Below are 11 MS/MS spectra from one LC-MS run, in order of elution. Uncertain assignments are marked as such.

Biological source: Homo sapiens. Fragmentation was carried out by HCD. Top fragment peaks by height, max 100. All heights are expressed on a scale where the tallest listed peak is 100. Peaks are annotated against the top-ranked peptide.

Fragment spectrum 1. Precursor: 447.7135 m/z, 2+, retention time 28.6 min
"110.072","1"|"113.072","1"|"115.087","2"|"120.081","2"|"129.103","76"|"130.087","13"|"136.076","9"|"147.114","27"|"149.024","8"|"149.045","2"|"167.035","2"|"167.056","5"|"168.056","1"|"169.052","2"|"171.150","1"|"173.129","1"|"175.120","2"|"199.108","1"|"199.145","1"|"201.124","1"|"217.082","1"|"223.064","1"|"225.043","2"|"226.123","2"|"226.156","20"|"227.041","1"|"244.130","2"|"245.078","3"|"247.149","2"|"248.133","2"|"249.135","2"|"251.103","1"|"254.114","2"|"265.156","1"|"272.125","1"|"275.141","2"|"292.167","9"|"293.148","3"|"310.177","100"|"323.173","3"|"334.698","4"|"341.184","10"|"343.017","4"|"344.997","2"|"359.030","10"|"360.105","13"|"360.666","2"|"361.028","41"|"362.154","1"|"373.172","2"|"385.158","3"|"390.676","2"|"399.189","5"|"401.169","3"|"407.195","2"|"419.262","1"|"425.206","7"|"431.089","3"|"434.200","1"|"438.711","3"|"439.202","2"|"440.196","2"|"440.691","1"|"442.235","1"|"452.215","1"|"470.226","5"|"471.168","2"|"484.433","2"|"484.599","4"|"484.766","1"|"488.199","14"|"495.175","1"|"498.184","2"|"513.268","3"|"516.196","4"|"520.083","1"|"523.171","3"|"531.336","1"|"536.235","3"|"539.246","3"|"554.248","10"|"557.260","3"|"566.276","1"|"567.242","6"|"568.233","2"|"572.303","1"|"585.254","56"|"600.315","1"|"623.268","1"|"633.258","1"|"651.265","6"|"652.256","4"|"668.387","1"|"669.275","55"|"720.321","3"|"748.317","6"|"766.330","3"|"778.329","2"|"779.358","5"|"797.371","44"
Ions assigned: 129.103 is y1-H2O, 130.087 is y1-NH3, 136.076 is immonium Y, 147.114 is y1, 217.082 is internal-DE-CO, 226.156 is b2, 244.130 is internal-KD, 245.078 is internal-DE, 292.167 is y2-H2O, 293.148 is y2-NH3, 310.177 is y2, 323.173 is b3-H2O, 341.184 is b3, 360.105 is internal-DED, 373.172 is internal-KDE, 390.676 is y6-NH3++, 399.189 is y6++, 407.195 is y3-H2O, 425.206 is y3, 438.711 is prec-H2O++, 439.202 is prec-NH3++, 442.235 is a4, 452.215 is b4-H2O, 470.226 is b4, 488.199 is internal-KDED, 523.171 is internal-DEDY, 536.235 is y4-H2O, 554.248 is y4, 557.260 is a5, 567.242 is b5-H2O, 568.233 is b5-NH3, 585.254 is b5, 651.265 is y5-H2O, 669.275 is y5, 720.321 is a6, 748.317 is b6, 779.358 is y6-H2O, 797.371 is y6
First choice: PKDEDYK
Probability correct: 99%
PTMs: none; Theoretical neutral mass: 893.4131 Da; Cleavages seen: 6 of 6

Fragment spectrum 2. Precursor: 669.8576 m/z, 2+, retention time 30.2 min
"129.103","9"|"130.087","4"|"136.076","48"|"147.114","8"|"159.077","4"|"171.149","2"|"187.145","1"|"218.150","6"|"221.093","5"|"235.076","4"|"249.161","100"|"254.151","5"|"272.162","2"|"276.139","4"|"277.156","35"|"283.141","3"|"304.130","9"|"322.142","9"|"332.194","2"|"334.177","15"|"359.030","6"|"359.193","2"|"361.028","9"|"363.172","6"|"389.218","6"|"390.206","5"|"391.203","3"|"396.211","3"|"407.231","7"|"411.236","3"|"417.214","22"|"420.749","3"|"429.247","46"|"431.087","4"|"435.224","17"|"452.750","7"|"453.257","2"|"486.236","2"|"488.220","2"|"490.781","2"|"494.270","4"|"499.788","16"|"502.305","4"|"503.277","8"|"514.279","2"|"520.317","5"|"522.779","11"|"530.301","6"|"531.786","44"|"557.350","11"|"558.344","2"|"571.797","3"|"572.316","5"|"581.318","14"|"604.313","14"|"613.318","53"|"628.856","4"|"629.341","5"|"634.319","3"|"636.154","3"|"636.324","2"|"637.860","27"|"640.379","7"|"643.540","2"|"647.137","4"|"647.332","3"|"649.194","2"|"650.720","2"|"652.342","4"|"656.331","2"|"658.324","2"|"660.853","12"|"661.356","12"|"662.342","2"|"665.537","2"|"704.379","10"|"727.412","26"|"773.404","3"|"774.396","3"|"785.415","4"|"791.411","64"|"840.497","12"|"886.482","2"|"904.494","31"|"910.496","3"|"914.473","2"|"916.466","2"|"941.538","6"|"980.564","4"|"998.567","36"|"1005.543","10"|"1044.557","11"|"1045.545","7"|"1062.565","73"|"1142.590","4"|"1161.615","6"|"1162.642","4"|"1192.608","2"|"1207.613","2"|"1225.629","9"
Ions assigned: 129.103 is y1-H2O, 130.087 is y1-NH3, 136.076 is immonium Y, 147.114 is y1, 159.077 is internal-GT, 218.150 is y2, 221.093 is internal-YG, 235.076 is internal-SM[Oxidation], 249.161 is a2, 254.151 is internal-GTI-H2O, 272.162 is internal-GTI, 276.139 is internal-M[Oxidation]K, 277.156 is b2, 283.141 is internal-PNA, 304.130 is internal-YGT-H2O, 322.142 is internal-YGT, 332.194 is y3, 334.177 is b3, 359.193 is internal-GTIS, 363.172 is internal-SM[Oxidation]K, 396.211 is y7++, 407.231 is a4, 411.236 is y4-H2O, 417.214 is b4-H2O, 420.749 is y8-CH4SO++, 429.247 is y4, 435.224 is b4, 452.750 is y8++, 494.270 is y9-H2O++, 499.788 is y10-CH4SO++, 503.277 is y9++, 522.779 is y10-H2O++, 530.301 is b5-H2O, 531.786 is y10++, 581.318 is y11-CH4SO++, 604.313 is y11-H2O++, 613.318 is y11++, 637.860 is prec-CH4SO++, 640.379 is y6-CH4SO, 660.853 is prec-H2O++, 661.356 is prec-H2O++ isotope, 704.379 is y6, 727.412 is y7-CH4SO, 773.404 is y7-H2O, 791.411 is y7, 840.497 is y8-CH4SO, 886.482 is y8-H2O, 904.494 is y8, 998.567 is y10-CH4SO, 1005.543 is y9, 1044.557 is y10-H2O, 1045.545 is y10-NH3, 1062.565 is y10, 1192.608 is b11, 1207.613 is y11-H2O, 1225.629 is y11
First choice: IYGTISM[Oxidation]KPNAK
Probability correct: 99%
PTMs: oxidation on M7; Theoretical neutral mass: 1337.7013 Da; Cleavages seen: 10 of 11

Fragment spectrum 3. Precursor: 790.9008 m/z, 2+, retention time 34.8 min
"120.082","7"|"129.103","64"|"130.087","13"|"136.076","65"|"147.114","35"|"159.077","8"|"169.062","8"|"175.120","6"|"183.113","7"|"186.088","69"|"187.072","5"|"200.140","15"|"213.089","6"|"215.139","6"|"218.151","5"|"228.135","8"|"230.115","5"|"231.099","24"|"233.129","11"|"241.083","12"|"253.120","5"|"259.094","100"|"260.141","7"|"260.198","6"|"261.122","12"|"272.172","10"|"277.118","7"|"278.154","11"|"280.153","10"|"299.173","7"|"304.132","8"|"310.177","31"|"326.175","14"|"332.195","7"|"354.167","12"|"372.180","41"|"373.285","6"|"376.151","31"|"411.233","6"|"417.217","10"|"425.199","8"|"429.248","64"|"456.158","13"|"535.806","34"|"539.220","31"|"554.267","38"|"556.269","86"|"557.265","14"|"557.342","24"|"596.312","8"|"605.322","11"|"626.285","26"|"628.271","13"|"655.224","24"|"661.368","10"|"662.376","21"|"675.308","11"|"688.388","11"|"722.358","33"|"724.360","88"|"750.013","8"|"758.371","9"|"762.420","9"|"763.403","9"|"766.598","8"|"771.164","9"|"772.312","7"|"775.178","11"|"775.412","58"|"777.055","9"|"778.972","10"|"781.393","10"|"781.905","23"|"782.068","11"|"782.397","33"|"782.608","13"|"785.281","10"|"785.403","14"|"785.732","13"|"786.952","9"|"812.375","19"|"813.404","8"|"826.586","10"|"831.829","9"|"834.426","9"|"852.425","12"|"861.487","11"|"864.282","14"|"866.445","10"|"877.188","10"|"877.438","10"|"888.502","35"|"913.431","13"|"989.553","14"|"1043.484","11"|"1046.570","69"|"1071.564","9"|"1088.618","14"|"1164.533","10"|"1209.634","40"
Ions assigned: 129.103 is y1-H2O, 130.087 is y1-NH3, 136.076 is immonium Y, 147.114 is y1, 200.140 is y2-H2O, 218.151 is y2, 231.099 is a2, 241.083 is b2-H2O, 259.094 is b2, 332.195 is y3, 354.167 is b3-H2O, 372.180 is b3, 429.248 is y4, 557.342 is y5, 596.312 is y11-H2O++, 605.322 is y11++, 675.308 is b6-H2O, 688.388 is y6, 775.412 is y7, 781.905 is prec-H2O++, 782.397 is prec-NH3++, 888.502 is y8, 989.553 is y9, 1046.570 is y10, 1209.634 is y11
First choice: EEIYGTISMKPNAK
Probability correct: 99%
PTMs: none; Theoretical neutral mass: 1579.7916 Da; Cleavages seen: 12 of 13

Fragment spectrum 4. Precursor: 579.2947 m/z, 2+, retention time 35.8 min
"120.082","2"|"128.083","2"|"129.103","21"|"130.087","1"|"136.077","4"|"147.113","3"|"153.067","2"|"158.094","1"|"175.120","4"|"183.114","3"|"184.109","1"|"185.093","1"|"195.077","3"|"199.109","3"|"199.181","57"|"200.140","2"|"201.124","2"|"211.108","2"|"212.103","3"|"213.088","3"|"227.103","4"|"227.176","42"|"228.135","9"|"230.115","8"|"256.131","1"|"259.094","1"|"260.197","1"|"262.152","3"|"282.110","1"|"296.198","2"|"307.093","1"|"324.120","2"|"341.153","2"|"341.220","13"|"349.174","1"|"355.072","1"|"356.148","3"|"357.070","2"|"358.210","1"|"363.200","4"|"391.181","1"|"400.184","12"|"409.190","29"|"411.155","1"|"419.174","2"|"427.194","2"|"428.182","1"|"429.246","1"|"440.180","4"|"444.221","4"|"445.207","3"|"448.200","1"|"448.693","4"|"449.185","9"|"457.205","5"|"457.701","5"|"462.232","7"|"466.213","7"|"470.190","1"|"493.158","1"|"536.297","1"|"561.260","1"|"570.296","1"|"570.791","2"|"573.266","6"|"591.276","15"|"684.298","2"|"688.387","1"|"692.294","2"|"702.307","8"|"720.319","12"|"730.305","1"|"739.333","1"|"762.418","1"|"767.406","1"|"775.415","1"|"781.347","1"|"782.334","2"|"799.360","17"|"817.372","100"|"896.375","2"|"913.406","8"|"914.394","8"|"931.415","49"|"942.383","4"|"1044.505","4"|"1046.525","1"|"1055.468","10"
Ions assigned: 158.094 is y1-NH3, 175.120 is y1, 570.296 is prec-H2O++, 1044.505 is y8
First choice: [Acetyl]-ALNPEEMRR
Probability correct: 35%

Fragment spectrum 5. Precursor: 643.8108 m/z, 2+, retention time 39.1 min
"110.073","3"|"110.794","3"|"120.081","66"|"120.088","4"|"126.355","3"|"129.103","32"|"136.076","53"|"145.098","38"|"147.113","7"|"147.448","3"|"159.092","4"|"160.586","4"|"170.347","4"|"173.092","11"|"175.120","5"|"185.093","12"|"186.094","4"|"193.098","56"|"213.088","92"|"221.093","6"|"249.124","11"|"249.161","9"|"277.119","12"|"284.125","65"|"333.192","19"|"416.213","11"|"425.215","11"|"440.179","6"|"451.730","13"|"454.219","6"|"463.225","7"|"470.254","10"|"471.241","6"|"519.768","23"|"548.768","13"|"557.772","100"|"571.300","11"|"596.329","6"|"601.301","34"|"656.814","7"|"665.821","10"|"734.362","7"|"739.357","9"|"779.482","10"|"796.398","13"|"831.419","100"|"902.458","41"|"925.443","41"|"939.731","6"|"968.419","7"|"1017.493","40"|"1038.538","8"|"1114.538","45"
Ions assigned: 110.073 is immonium H, 129.103 is y1-H2O, 136.076 is immonium Y, 145.098 is a2, 147.113 is y1, 159.092 is immonium W, 173.092 is b2, 185.093 is internal-PD-CO, 213.088 is internal-PD, 284.125 is internal-APD, 333.192 is y2, 416.213 is y6++, 451.730 is y7++, 470.254 is y3, 548.768 is y9-H2O++, 557.772 is y9++, 571.300 is y4, 734.362 is y5, 831.419 is y6, 902.458 is y7, 1017.493 is y8, 1114.538 is y9
First choice: TAPDAPYTHWK
Probability correct: 99%
PTMs: none; Theoretical neutral mass: 1285.6091 Da; Cleavages seen: 9 of 10

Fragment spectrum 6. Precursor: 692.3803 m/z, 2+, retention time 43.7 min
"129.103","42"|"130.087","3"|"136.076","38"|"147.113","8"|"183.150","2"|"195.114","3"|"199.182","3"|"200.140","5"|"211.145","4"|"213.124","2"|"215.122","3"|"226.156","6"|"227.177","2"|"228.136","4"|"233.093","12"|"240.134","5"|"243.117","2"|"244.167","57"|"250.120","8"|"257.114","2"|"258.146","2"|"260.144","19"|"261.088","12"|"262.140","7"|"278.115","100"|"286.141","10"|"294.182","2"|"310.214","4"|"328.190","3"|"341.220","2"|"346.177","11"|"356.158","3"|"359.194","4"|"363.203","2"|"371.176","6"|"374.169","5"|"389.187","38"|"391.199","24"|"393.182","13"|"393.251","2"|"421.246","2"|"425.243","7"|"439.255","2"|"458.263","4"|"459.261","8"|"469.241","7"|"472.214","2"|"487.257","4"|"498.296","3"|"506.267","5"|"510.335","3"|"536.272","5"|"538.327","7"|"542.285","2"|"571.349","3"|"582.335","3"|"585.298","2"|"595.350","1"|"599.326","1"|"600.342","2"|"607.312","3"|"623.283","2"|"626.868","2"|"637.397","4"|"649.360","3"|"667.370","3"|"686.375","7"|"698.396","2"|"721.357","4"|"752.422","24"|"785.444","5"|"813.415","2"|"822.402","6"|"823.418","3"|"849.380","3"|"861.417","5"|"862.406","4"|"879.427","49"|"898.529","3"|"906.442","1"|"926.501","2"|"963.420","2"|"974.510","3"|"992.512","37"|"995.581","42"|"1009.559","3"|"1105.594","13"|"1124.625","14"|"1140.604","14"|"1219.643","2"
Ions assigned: 129.103 is y1-H2O, 130.087 is y1-NH3, 147.113 is y1, 226.156 is y2-H2O, 243.117 is b2-NH3, 244.167 is y2, 260.144 is b2, 310.214 is internal-PLV, 328.190 is internal-LVD, 359.194 is y3, 371.176 is b3-H2O, 389.187 is b3, 425.243 is internal-PLVD, 439.255 is internal-EPLV, 458.263 is y4, 498.296 is y9++, 538.327 is internal-PLVDI, 571.349 is y5, 599.326 is b5, 626.868 is y11++, 637.397 is internal-PLVDIV, 686.375 is y6, 698.396 is b6, 785.444 is y7, 813.415 is b7, 898.529 is y8, 926.501 is b8, 995.581 is y9, 1124.625 is y10, 1140.604 is b10, 1219.643 is b11-H2O
First choice: MKEPLVDIVDPK
Probability correct: 99%
PTMs: none; Theoretical neutral mass: 1382.7479 Da; Cleavages seen: 11 of 11
Likely also present: YNILGTNTIMDK/2 at m/z 691.85, with 262.140 is y2, 278.115 is b2, 391.199 is b3, 393.182 is y3, 506.267 is y4, 607.312 is y5, 721.357 is y6, 822.402 is y7, 879.427 is y8, 992.512 is y9, 1105.594 is y10

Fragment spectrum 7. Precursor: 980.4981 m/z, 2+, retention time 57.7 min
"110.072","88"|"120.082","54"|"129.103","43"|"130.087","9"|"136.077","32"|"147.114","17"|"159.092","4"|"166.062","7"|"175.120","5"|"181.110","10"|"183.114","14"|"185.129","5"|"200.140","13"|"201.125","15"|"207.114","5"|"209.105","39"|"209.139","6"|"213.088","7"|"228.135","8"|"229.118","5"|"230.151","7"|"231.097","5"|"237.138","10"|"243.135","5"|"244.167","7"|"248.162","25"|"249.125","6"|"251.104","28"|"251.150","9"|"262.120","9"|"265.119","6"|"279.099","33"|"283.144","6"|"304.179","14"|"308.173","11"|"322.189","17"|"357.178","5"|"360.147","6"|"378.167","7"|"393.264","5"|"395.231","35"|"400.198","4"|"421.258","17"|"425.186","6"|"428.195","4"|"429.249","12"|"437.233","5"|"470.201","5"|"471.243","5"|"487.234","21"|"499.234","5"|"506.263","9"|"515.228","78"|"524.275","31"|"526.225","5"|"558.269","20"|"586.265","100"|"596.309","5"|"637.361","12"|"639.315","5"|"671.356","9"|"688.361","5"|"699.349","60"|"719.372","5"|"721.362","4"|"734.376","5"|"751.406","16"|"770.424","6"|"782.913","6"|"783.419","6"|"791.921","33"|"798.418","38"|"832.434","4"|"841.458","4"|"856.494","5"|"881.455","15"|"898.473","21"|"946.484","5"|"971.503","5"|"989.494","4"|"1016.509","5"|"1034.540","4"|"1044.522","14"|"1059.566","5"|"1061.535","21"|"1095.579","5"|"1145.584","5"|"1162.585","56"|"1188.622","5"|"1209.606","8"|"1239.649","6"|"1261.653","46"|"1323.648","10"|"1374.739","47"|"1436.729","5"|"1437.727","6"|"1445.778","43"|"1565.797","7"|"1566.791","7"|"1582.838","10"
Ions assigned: 110.072 is immonium H, 120.082 is immonium F, 129.103 is y1-H2O, 130.087 is y1-NH3, 136.077 is immonium Y, 147.114 is y1, 181.110 is internal-HA-CO, 183.114 is internal-VT-H2O, 185.129 is internal-AL, 200.140 is internal-NI-CO, 201.125 is internal-VT, 209.105 is internal-HA, 209.139 is internal-VH-CO, 228.135 is internal-NI, 230.151 is y2-H2O, 237.138 is internal-VH, 243.135 is internal-IE, 248.162 is y2, 249.125 is internal-FT, 251.104 is a2, 262.120 is internal-FN, 265.119 is internal-TY, 279.099 is b2, 308.173 is internal-VHA, 322.189 is internal-HAL, 357.178 is internal-NIE, 378.167 is b3, 395.231 is y3, 400.198 is internal-YVH, 421.258 is internal-VHAL, 425.186 is internal-YFN, 487.234 is a4, 506.263 is y4-H2O, 515.228 is b4, 524.275 is y4, 558.269 is a5, 586.265 is b5, 637.361 is y5, 671.356 is a6, 699.349 is b6, 734.376 is y6-NH3, 751.406 is y6, 770.424 is a7, 782.913 is y13-H2O++, 783.419 is y13-H2O++ isotope, 791.921 is y13++, 798.418 is b7, 841.458 is y14++, 881.455 is b8-H2O, 898.473 is y7, 971.503 is prec-H2O++, 1044.522 is b9-H2O, 1061.535 is y8, 1162.585 is y9, 1209.606 is b10, 1261.653 is y10, 1323.648 is b11, 1374.739 is y11, 1436.729 is b12, 1437.727 is b12 isotope, 1445.778 is y12, 1565.797 is y13-NH3, 1566.791 is y13-NH3 isotope, 1582.838 is y13
First choice: DYVHALVTYFNIEFTK
Probability correct: 99%
PTMs: none; Theoretical neutral mass: 1958.9778 Da; Cleavages seen: 14 of 15

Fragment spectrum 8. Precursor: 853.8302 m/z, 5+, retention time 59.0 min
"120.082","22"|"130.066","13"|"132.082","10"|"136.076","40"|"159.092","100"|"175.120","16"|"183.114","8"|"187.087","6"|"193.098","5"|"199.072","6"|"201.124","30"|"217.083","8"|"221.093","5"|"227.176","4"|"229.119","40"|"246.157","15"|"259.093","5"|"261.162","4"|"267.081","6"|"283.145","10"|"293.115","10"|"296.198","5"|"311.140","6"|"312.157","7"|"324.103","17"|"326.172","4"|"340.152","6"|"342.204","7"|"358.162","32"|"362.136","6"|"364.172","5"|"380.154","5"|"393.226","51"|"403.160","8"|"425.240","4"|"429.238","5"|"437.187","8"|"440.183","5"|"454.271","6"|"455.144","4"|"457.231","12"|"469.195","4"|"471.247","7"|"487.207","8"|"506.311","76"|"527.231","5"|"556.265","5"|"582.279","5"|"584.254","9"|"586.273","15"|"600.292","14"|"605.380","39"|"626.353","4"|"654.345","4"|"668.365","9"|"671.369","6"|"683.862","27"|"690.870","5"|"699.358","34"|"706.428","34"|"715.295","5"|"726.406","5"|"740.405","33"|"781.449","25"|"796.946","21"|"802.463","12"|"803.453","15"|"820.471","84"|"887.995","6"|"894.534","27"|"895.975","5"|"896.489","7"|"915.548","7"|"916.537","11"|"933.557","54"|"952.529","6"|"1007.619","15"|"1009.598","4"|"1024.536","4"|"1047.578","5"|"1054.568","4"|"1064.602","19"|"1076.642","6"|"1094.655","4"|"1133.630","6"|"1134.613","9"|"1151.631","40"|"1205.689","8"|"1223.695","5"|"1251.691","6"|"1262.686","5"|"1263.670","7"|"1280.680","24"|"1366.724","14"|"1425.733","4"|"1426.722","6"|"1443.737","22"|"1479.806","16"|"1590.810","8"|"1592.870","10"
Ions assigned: 120.082 is immonium F, 136.076 is immonium Y, 159.092 is immonium W, 175.120 is y1, 183.114 is internal-IS-H2O, 193.098 is internal-GY-CO, 199.072 is internal-SE-H2O, 201.124 is internal-IS, 217.083 is internal-SE, 221.093 is internal-GY, 227.176 is internal-II, 229.119 is internal-EV, 246.157 is y2, 259.093 is b2, 261.162 is internal-LF, 283.145 is internal-FY-CO, 293.115 is internal-YE, 311.140 is internal-FY, 324.103 is internal-YC[Carbamidomethyl], 326.172 is internal-PVE, 340.152 is b3-H2O, 342.204 is internal-VEL, 358.162 is b3, 393.226 is y3, 403.160 is internal-SEW, 437.187 is internal-YC[Carbamidomethyl]L, 440.183 is internal-FYE, 469.195 is b4-H2O, 471.247 is internal-EVEL, 487.207 is b4, 506.311 is y4, 582.279 is b5-H2O, 584.254 is internal-YC[Carbamidomethyl]LF, 600.292 is b5, 605.380 is y5, 706.428 is y6, 802.463 is y7-H2O, 803.453 is y7-NH3, 820.471 is y7, 915.548 is y8-H2O, 916.537 is y8-NH3, 933.557 is y8, 1047.578 is y9-NH3, 1064.602 is y9, 1133.630 is y10-H2O, 1134.613 is y10-NH3, 1151.631 is y10, 1280.680 is y11, 1425.733 is y12-H2O, 1426.722 is y12-NH3, 1443.737 is y12, 1590.810 is y13
First choice: EEVELPVEK[Acetyl]VDIIISEWMGYC[Carbamidomethyl]LFYESMLNTVIFAR
Probability correct: 90%
PTMs: acetylation on K9 and carbamidomethylation on C21; Theoretical neutral mass: 4264.0822 Da; Cleavages seen: 17 of 34

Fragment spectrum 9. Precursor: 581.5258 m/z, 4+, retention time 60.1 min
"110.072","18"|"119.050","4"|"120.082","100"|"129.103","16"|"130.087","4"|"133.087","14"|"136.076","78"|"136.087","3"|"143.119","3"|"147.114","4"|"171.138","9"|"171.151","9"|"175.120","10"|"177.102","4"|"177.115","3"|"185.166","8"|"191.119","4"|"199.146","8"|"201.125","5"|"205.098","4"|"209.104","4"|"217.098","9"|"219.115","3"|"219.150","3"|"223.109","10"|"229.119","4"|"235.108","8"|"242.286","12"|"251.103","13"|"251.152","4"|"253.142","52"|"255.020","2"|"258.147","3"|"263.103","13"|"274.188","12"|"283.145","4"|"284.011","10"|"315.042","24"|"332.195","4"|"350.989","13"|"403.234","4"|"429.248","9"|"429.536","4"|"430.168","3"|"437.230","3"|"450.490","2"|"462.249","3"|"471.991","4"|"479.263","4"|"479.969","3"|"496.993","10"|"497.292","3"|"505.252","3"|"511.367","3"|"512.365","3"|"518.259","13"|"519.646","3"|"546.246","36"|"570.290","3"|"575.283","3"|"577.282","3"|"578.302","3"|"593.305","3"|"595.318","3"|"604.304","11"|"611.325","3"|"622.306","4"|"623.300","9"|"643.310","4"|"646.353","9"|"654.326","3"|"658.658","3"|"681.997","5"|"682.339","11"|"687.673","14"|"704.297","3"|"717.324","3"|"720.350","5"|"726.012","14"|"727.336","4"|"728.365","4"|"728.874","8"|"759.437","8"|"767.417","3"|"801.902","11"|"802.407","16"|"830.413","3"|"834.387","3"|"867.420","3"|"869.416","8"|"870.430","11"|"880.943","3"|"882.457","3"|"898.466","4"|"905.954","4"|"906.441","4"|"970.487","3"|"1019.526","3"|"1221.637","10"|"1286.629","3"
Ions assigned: 110.072 is immonium H, 120.082 is immonium F, 136.076 is immonium Y, 175.120 is y1, 177.102 is internal-FG-CO, 201.125 is internal-EV-CO, 205.098 is internal-FG, 209.104 is internal-AH, 223.109 is internal-SY-CO, 229.119 is internal-EV, 235.108 is a2, 251.103 is internal-SY, 251.152 is internal-IH, 263.103 is b2, 274.188 is y2, 403.234 is y3, 437.230 is y7-NH3++, 518.259 is y4, 604.304 is y15+++, 643.310 is y10++, 646.353 is y5, 658.658 is y16+++, 687.673 is y17+++, 726.012 is y18+++, 728.365 is y12++, 759.437 is y6, 801.902 is y13++, 802.407 is y13++ isotope, 870.430 is y14++, 905.954 is y15++, 1019.526 is y8
First choice: FDSYAHFGIHEEMLKDEVR
Probability correct: 99%
PTMs: none; Theoretical neutral mass: 2322.0739 Da; Cleavages seen: 15 of 18

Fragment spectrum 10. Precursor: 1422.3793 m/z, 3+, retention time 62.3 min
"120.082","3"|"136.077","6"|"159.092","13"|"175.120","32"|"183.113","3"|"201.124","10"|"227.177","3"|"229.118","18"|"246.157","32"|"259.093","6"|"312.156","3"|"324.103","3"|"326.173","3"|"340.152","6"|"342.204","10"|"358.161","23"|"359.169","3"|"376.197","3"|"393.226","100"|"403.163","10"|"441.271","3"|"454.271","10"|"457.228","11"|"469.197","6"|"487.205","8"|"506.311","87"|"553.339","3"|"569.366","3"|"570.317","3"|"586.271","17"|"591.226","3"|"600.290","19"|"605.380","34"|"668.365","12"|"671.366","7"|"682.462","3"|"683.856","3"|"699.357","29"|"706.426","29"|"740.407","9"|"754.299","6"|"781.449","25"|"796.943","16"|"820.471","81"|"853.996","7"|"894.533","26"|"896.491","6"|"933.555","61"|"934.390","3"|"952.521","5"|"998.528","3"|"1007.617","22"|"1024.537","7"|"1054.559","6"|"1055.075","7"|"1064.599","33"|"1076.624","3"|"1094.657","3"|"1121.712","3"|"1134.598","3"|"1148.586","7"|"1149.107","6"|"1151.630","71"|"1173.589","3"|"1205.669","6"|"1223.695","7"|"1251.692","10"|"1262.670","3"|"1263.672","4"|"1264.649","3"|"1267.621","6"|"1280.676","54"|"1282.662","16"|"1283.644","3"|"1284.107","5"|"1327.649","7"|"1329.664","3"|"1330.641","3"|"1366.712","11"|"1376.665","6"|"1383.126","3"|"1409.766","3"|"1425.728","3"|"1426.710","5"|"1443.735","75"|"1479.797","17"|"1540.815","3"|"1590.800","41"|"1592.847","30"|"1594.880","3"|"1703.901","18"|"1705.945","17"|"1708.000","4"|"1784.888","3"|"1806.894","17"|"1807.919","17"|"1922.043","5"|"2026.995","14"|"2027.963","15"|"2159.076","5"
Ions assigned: 120.082 is immonium F, 136.077 is immonium Y, 159.092 is immonium W, 175.120 is y1, 183.113 is internal-IS-H2O, 201.124 is internal-IS, 227.177 is internal-II, 229.118 is internal-EV, 246.157 is y2, 259.093 is b2, 324.103 is internal-YC[Carbamidomethyl], 326.173 is internal-PVE, 340.152 is b3-H2O, 342.204 is internal-VEL, 358.161 is b3, 376.197 is y3-NH3, 393.226 is y3, 403.163 is internal-SEW, 441.271 is internal-VDII, 469.197 is b4-H2O, 487.205 is b4, 506.311 is y4, 600.290 is b5, 605.380 is y5, 706.426 is y6, 820.471 is y7, 933.555 is y8, 1064.599 is y9, 1134.598 is y10-NH3, 1151.630 is y10, 1262.670 is y11-H2O, 1263.672 is y11-H2O isotope, 1280.676 is y11, 1425.728 is y12-H2O, 1426.710 is y12-NH3, 1443.735 is y12, 1590.800 is y13, 1703.901 is y14, 1784.888 is y29++, 2026.995 is y16
First choice: EEVELPVEK[Acetyl]VDIIISEWMGYC[Carbamidomethyl]LFYESMLNTVIFAR
Probability correct: 90%
PTMs: acetylation on K9 and carbamidomethylation on C21; Theoretical neutral mass: 4264.0822 Da; Cleavages seen: 20 of 34

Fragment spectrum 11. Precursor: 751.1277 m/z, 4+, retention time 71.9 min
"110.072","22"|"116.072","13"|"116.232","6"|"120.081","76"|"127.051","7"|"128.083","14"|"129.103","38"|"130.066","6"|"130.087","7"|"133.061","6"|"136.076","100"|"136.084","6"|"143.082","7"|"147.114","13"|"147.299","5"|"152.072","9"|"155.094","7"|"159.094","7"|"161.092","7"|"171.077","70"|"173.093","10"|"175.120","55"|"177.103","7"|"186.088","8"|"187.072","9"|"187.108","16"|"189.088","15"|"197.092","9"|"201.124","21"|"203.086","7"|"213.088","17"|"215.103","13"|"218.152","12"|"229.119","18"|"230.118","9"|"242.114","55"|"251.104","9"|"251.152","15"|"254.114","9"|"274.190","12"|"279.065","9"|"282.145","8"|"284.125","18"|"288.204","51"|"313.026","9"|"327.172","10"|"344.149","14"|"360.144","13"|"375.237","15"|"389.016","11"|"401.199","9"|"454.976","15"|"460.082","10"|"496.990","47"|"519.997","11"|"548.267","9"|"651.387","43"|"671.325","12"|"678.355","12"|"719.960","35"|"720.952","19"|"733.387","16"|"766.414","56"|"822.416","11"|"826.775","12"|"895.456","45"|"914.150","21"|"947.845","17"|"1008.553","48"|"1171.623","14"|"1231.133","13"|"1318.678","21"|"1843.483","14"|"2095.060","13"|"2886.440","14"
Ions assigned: 110.072 is immonium H, 120.081 is immonium F, 136.076 is immonium Y, 159.094 is immonium W, 161.092 is a2, 171.077 is b2-H2O, 173.093 is internal-TA, 175.120 is y1, 187.072 is internal-DA, 189.088 is b2, 201.124 is internal-TV, 213.088 is internal-PD, 242.114 is b3-H2O, 274.190 is y2, 284.125 is internal-APD, 375.237 is y3, 651.387 is y5, 766.414 is y6, 895.456 is y7, 1318.678 is y10
First choice: STAPDAPYTHWKQTVFYLEDYLTVR
Probability correct: 90%
PTMs: none; Theoretical neutral mass: 3000.4658 Da; Cleavages seen: 8 of 24